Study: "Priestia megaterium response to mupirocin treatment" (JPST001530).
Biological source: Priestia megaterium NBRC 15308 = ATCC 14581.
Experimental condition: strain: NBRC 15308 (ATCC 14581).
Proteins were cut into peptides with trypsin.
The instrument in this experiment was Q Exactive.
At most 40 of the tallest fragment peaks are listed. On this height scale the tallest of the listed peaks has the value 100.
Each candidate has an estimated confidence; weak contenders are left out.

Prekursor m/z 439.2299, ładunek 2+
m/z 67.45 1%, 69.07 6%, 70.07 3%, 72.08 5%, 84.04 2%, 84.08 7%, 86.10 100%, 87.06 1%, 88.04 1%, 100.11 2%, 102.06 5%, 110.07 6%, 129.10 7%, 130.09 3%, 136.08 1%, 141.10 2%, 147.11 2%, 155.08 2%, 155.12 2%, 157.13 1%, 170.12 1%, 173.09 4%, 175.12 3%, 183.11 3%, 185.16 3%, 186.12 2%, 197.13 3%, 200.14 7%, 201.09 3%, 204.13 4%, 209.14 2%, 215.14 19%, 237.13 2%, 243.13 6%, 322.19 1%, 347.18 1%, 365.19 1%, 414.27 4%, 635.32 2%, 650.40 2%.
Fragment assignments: 84.04 (immonium E-H2O) | 86.10 (immonium L/I) | 87.06 (immonium N) | 102.06 (immonium E) | 173.09 (int(EA-CO)) | 175.12 (y1) | 201.09 (int(EA)) | 215.14 (a2) | 243.13 (b2) | 322.19 (y2) | 635.32 (y5)
Call: IEANQFR (prob. 0.75)
Measured neutral mass: 876.445 Da